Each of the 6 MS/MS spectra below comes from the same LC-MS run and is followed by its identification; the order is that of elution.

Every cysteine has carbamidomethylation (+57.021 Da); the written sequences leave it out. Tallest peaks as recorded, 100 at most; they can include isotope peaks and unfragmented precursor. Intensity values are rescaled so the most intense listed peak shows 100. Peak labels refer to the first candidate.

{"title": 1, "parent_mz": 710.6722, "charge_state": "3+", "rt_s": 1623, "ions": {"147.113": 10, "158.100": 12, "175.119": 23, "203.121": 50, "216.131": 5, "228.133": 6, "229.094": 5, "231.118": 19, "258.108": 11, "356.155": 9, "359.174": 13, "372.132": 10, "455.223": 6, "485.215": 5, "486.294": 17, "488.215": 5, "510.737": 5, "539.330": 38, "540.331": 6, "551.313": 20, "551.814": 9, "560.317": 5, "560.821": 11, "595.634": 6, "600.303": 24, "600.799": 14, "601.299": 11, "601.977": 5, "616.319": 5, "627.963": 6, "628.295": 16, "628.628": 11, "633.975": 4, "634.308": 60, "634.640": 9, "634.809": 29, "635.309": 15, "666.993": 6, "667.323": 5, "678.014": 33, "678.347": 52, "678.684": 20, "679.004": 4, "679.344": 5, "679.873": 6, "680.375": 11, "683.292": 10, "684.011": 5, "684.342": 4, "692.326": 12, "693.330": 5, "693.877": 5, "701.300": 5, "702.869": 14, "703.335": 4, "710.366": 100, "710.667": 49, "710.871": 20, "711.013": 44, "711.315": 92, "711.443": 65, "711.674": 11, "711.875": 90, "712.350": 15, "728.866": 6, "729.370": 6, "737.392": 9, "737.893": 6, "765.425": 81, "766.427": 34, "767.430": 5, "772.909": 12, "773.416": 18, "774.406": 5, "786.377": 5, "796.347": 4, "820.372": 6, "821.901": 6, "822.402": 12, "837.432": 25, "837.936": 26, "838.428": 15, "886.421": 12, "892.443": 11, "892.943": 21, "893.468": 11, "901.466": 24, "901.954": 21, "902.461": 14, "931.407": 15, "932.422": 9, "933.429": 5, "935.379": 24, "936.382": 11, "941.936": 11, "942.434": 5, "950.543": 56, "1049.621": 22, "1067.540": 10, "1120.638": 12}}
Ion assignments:
- y1, 175.12
- y5, 539.33
- y7, 765.43
- y10^2, 600.30
- y12^2, 728.87
- y13^2, 786.38
- y14^2, 821.90
- y15^2, 886.42
- y17^3, 666.99
- b2, 231.12
- b3, 359.17
- b4, 488.22
- b8, 931.41
- b11^2, 683.29
- b13^2, 796.35
- y10-H3PO4^2, 551.31
- y12-H3PO4^2, 679.87
- y13-H3PO4^2, 737.39
- y14-H3PO4^2, 772.91
- y15-H3PO4^2, 837.43
- y16-H3PO4^2, 901.47
- y16-NH3^2, 941.94
- b11-H3PO4^2, 634.31
- a2, 203.12
- precursor-H3PO4^3, 678.01
- precursor^3, 710.67
- internal VQ, 228.13
- internal QE, 258.11
- y5 iso1, 540.33
- y10-H3PO4^2 iso1, 551.81
- y10^2 iso1, 600.80
- y10^2 iso2, 601.30
- b11-H3PO4^2 iso1, 634.81
- b11-H3PO4^2 iso2, 635.31
- y17^3 iso1, 667.32
- precursor-H3PO4^3 iso1, 678.35
- precursor-H3PO4^3 iso2, 678.68
- y12^2 iso1, 729.37
- y13-H3PO4^2 iso1, 737.89
- y7 iso1, 766.43
- y7 iso2, 767.43
- y14-H3PO4^2 iso1, 773.42
- y15-H3PO4^2 iso1, 837.94
- y16-NH3^2 iso1, 942.43
Hits:
1. MVQEADKEPRT[Phospho]PEPVPAR [high]
Chemical formula: C87H145N26O32PS

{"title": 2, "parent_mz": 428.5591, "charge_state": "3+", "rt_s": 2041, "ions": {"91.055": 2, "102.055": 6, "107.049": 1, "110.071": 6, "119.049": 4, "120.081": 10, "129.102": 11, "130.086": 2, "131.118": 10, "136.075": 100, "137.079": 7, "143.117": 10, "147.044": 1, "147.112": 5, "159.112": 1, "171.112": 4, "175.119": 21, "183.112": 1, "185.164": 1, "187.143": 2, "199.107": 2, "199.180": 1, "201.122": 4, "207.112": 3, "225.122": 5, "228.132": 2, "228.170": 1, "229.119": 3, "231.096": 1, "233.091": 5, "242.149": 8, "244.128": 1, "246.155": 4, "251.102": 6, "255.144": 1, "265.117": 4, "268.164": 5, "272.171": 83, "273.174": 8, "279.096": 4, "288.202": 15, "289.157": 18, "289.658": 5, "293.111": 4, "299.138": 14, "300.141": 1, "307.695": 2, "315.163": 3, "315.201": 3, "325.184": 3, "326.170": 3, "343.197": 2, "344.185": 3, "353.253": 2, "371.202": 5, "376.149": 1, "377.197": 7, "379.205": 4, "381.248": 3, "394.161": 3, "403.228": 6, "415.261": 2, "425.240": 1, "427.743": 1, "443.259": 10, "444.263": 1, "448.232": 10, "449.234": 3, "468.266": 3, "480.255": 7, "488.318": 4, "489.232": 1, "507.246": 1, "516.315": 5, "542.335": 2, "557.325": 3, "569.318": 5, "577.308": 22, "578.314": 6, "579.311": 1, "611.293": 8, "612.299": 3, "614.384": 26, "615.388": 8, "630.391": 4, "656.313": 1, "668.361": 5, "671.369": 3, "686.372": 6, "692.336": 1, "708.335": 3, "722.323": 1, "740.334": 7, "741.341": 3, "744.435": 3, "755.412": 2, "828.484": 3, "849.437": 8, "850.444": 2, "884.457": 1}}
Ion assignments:
- y1, 175.12
- y2, 246.16
- y3, 377.20
- y4, 448.23
- y5, 611.29
- y6, 740.33
- b4, 443.26
- b6, 671.37
- y6-H2O, 722.32
- a4, 415.26
- internal TNV, 315.16
- immonium E, 102.06
- immonium Y, 136.08
- immonium Y iso1, 137.08
- b4 iso1, 444.26
- y4 iso1, 449.23
- y5 iso1, 612.30
- y6 iso1, 741.34
Hits:
1. KTNVVEYAMAR with an M+2 precursor [fairly high]
Chemical formula: C55H92N16O17S

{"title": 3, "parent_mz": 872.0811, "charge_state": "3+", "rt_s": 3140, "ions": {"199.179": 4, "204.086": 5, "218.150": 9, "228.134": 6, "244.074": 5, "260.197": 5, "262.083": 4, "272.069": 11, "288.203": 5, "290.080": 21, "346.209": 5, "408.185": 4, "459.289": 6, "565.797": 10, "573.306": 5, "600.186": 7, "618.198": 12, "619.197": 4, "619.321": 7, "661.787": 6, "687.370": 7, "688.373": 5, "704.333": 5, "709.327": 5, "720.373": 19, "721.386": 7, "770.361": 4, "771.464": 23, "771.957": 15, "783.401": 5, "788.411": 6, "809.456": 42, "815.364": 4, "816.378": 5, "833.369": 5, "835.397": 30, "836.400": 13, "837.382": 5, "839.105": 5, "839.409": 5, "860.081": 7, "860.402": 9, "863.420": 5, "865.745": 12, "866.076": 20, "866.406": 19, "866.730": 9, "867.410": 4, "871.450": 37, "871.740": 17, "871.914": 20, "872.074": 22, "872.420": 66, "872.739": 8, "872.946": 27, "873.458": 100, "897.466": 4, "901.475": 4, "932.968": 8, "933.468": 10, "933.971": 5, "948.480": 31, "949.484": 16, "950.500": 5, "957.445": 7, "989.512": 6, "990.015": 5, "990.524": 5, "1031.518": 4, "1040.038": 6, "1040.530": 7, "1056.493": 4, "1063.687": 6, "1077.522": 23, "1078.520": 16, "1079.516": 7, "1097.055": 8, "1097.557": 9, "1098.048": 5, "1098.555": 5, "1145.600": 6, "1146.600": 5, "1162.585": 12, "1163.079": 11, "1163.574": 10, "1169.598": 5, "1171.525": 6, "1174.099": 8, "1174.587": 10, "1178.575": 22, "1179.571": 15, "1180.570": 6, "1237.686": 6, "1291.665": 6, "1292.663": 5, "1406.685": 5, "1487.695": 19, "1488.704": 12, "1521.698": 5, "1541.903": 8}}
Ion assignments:
- y2, 218.15
- y3, 346.21
- y4, 459.29
- y5, 619.32
- y6, 720.37
- y7, 835.40
- y8, 948.48
- y9, 1077.52
- y10, 1178.58
- y11, 1291.67
- y12, 1406.69
- y13, 1521.70
- y16^2, 932.97
- y17^2, 989.51
- y18^2, 1040.04
- y19^2, 1097.06
- y20^2, 1162.59
- b2, 290.08
- b11^2, 661.79
- b14^2, 833.37
- y18-NH3^2, 1031.52
- b2-H2O, 272.07
- b5-H2O, 618.20
- b12-H2O^2, 709.33
- a2, 262.08
- precursor-H2O^3, 865.75
- precursor^3, 871.74
- b5-H2O iso1, 619.20
- y7 iso1, 836.40
- precursor-H2O^3 iso1, 866.08
- precursor-H2O^3 iso2, 866.41
- precursor^3 iso1, 872.07
- y16^2 iso1, 933.47
- y16^2 iso2, 933.97
- y8 iso1, 949.48
- y17^2 iso1, 990.02
- y17^2 iso2, 990.52
- y18^2 iso1, 1040.53
- y9 iso1, 1078.52
- y9 iso2, 1079.52
- y19^2 iso1, 1097.56
- y20^2 iso1, 1163.08
- y20^2 iso2, 1163.57
- y10 iso1, 1179.57
- y10 iso2, 1180.57
- y11 iso1, 1292.66
Hits:
1. ECMNTISKKDDLTELDTCLQAK with an M+1 precursor [high]
Chemical formula: C106H181N29O41S3

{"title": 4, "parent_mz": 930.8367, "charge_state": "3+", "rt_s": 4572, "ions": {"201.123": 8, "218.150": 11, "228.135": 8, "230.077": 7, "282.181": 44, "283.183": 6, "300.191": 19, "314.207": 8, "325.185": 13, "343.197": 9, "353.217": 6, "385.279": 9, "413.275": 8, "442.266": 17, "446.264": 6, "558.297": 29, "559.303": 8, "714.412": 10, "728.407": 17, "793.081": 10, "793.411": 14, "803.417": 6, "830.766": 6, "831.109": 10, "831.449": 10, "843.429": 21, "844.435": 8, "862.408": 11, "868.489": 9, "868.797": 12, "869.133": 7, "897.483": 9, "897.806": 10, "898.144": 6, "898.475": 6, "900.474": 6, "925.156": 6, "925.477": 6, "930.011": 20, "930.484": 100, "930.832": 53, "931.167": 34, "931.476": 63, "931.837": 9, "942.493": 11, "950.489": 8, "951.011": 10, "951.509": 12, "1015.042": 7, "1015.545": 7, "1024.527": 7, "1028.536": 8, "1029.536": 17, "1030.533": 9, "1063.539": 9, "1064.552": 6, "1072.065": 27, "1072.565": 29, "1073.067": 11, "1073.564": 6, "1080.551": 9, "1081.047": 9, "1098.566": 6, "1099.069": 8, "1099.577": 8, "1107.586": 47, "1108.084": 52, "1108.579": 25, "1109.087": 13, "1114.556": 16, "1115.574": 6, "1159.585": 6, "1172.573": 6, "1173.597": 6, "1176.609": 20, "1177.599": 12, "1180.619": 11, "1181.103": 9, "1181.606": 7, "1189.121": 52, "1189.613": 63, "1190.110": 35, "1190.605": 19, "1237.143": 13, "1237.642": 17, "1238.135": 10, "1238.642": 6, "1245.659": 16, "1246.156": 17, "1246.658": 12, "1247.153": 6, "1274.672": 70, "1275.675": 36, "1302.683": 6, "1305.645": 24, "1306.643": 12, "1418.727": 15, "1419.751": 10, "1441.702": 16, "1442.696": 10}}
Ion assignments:
- y2, 218.15
- y4, 446.26
- y12^2, 714.41
- y15^2, 900.47
- y16^2, 951.01
- y17^2, 1015.04
- y18^2, 1072.07
- y19^2, 1107.59
- y20^2, 1189.12
- y21^2, 1245.66
- y23^3, 897.48
- b3, 300.19
- b4, 413.28
- b21^2, 1237.14
- y2-NH3, 201.12
- y16-NH3^2, 942.49
- y18-NH3^2, 1063.54
- y19-H2O^2, 1098.57
- y20-NH3^2, 1180.62
- b3-H2O, 282.18
- a4, 385.28
- internal SLL, 314.21
- b3-H2O iso1, 283.18
- y16^2 iso1, 951.51
- y17^2 iso1, 1015.55
- y18^2 iso1, 1072.57
- y18^2 iso2, 1073.07
- y18^2 iso3, 1073.56
- y19-H2O^2 iso1, 1099.07
- y19-H2O^2 iso2, 1099.58
- y19^2 iso1, 1108.08
- y19^2 iso2, 1108.58
- y19^2 iso3, 1109.09
- y20^2 iso1, 1189.61
- y20^2 iso2, 1190.11
- y20^2 iso3, 1190.61
- b21^2 iso1, 1237.64
- b21^2 iso2, 1238.14
- b21^2 iso3, 1238.64
- y21^2 iso1, 1246.16
- y21^2 iso2, 1246.66
- y21^2 iso3, 1247.15
Hits:
1. VSLLYANQTEKDILLRDELEEVAK with an M+1 precursor [high]
Chemical formula: C123H205N31O42

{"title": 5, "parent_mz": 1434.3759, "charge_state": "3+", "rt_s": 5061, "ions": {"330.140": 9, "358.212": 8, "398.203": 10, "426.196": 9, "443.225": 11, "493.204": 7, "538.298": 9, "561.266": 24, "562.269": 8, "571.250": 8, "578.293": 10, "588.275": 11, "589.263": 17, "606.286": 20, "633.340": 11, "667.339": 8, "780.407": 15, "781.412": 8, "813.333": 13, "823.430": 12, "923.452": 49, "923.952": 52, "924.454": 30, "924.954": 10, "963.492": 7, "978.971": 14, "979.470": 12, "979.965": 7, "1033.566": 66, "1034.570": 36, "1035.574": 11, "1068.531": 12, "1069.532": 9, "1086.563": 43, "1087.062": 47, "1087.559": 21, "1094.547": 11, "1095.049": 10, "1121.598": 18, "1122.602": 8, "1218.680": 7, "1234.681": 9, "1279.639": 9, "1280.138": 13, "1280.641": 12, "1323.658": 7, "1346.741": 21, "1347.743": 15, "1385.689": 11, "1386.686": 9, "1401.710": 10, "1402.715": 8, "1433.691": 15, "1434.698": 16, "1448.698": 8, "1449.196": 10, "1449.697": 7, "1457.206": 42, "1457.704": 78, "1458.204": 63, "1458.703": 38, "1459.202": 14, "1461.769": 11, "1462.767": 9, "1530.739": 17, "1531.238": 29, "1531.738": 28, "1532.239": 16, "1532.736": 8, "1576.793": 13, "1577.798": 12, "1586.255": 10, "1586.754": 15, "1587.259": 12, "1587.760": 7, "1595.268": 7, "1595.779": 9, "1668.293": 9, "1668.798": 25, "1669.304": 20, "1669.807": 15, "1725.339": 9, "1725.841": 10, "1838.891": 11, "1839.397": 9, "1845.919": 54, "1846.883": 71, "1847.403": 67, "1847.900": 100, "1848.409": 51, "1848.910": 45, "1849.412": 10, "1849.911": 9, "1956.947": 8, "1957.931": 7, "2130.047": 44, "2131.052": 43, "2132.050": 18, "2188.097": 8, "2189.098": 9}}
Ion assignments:
- y4, 538.30
- y5, 667.34
- y7, 823.43
- y9, 1033.57
- y11, 1218.68
- y12, 1346.74
- y13, 1461.77
- y14, 1576.79
- y17^2, 923.45
- y20, 2188.10
- y20^2, 1094.55
- y24^2, 1279.64
- y28^2, 1457.21
- y29^2, 1530.74
- y31^2, 1668.29
- b5, 443.23
- b6, 606.29
- b9, 963.49
- b12, 1385.69
- y3-NH3, 358.21
- y18-NH3, 1956.95
- y18-NH3^2, 978.97
- y28-NH3^2, 1448.70
- y30-NH3^2, 1586.26
- b5-NH3, 426.20
- b6-H2O, 588.28
- b6-NH3, 589.26
- a6, 578.29
- internal GSNA, 330.14
- internal PFLFQ, 633.34
- internal PFLFQF, 780.41
- internal PFLFQF iso1, 781.41
- y17^2 iso1, 923.95
- y17^2 iso2, 924.45
- y17^2 iso3, 924.95
- y18-NH3^2 iso1, 979.47
- y18-NH3^2 iso2, 979.97
- y9 iso1, 1034.57
- y9 iso2, 1035.57
- y20^2 iso1, 1095.05
- y24^2 iso1, 1280.14
- y24^2 iso2, 1280.64
- y12 iso1, 1347.74
- b12 iso1, 1386.69
- y28-NH3^2 iso1, 1449.20
- y28-NH3^2 iso2, 1449.70
- y28^2 iso1, 1457.70
- y28^2 iso2, 1458.20
- y28^2 iso3, 1458.70
- y13 iso1, 1462.77
- y29^2 iso1, 1531.24
- y29^2 iso2, 1531.74
- y29^2 iso3, 1532.24
- y14 iso1, 1577.80
- y30-NH3^2 iso1, 1586.75
- y30-NH3^2 iso2, 1587.26
- y30-NH3^2 iso3, 1587.76
- y31^2 iso1, 1668.80
- y31^2 iso2, 1669.30
- y31^2 iso3, 1669.81
- y20 iso1, 2189.10
Hits:
1. LGSNAYPFLFQFPGNSPSSVTLQPGDDDQGKPLGVEYTVR with an M+3 precursor [high]
Chemical formula: C194H289N49O62

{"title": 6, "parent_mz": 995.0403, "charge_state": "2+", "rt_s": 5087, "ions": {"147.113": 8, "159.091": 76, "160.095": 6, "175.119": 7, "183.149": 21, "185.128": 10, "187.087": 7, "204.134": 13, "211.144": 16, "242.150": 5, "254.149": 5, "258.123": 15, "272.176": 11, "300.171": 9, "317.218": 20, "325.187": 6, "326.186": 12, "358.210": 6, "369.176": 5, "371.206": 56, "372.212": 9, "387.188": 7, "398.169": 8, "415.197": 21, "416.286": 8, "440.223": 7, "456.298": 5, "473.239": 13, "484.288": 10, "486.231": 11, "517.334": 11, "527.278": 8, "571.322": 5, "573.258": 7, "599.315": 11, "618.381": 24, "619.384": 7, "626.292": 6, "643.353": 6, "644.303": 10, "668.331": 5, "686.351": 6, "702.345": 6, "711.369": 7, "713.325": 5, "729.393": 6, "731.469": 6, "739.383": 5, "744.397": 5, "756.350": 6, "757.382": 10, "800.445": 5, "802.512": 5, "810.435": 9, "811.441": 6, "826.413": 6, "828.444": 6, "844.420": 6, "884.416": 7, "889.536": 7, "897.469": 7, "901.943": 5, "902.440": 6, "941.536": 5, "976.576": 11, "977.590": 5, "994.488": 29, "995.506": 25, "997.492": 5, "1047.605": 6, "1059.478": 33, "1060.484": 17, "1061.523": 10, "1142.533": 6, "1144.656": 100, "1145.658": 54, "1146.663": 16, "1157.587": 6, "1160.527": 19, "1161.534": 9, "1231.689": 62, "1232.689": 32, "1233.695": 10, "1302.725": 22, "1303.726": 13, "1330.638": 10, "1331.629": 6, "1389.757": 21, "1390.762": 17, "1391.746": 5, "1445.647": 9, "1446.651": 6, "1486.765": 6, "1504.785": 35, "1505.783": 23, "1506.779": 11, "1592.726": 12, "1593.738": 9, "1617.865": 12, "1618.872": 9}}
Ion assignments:
- y1, 147.11
- y2, 204.13
- y3, 317.22
- y4, 416.29
- y5, 517.33
- y6, 618.38
- y7, 731.47
- y9, 889.54
- y11, 1047.61
- y12, 1144.66
- y13, 1231.69
- y14, 1302.73
- y15, 1389.76
- y16, 1504.79
- y17, 1617.87
- b2, 185.13
- b3, 371.21
- b4, 484.29
- b5, 599.32
- b6, 686.35
- b7, 757.38
- b8, 844.42
- y14-NH3^2, 643.35
- y16-H2O, 1486.77
- b7-H2O, 739.38
- b8-H2O, 826.41
- a4, 456.30
- a5, 571.32
- a7, 729.39
- internal AW, 258.12
- internal WL-CO, 272.18
- internal WL, 300.17
- internal LDSA, 387.19
- internal WLD, 415.20
- internal AWLD, 486.23
- internal PASSAI, 527.28
- immonium W, 159.09
- immonium W iso1, 160.10
- b3 iso1, 372.21
- y6 iso1, 619.38
- y12 iso1, 1145.66
- y12 iso2, 1146.66
- y13 iso1, 1232.69
- y13 iso2, 1233.70
- y14 iso1, 1303.73
- y15 iso1, 1390.76
- y16 iso1, 1505.78
- y16 iso2, 1506.78
- y17 iso1, 1618.87
Hits:
1. IAWLDSASPASSAITTVLGK with an M+1 precursor [high]
Chemical formula: C89H146N22O29

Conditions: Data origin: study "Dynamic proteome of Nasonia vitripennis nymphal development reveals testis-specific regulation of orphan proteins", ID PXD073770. This sample is of Nasonia vitripennis origin. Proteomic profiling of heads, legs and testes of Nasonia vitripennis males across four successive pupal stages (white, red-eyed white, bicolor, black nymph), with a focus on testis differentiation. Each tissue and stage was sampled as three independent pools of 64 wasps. Proteolytic enzyme: trypsin. These spectra were measured on Q Exactive HF.